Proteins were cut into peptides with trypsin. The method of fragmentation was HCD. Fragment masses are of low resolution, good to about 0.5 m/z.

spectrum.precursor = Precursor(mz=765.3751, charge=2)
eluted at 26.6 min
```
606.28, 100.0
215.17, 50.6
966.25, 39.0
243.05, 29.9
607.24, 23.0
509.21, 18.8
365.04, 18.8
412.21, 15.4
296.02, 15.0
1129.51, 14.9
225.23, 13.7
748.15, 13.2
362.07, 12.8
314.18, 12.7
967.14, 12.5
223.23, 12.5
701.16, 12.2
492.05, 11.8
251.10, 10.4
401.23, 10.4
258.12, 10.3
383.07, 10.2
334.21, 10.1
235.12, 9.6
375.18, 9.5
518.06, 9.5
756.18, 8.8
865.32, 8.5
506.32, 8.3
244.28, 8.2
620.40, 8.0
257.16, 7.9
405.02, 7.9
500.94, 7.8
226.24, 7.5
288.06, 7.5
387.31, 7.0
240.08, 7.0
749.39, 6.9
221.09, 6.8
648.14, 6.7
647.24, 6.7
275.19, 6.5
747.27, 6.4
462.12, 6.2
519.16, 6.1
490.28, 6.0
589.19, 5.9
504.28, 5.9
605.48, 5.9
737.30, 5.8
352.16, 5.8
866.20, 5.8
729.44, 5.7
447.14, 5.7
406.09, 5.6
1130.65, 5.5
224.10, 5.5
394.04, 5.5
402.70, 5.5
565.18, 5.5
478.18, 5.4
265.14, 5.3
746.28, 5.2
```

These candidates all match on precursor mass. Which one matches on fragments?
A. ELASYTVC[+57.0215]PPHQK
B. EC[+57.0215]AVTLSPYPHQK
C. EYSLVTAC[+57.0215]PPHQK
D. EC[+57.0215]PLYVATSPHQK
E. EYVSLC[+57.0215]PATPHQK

Option A, ELASYTVC[+57.0215]PPHQK. Matched b and y ions per candidate: 12 for A, 5 for B, 6 for C, 6 for D and 4 for E.

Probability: 0.99
Labelled peaks:
- 606.28: y5+
- 215.17: a2+
- 966.25: y8+
- 243.05: b2+
- 607.24: y5+ iso1
- 509.21: y4+
- 412.21: y3+
- 296.02: b3-H2O+
- 1129.51: y9+
- 225.23: b2-H2O+
- 314.18: b3+
- 967.14: y8+ iso1
- 701.16: y12++
- 401.23: b4+
- 258.12: y2-NH3+
- 383.07: b4-H2O+
- 756.18: prec-H2O++
- 865.32: y7+
- 257.16: y2-H2O+
- 647.24: b6-H2O+
- 275.19: y2+
- 589.19: y5-NH3+
- 866.20: y7+ iso1
- 1130.65: y9+ iso1
- 746.28: b7-H2O+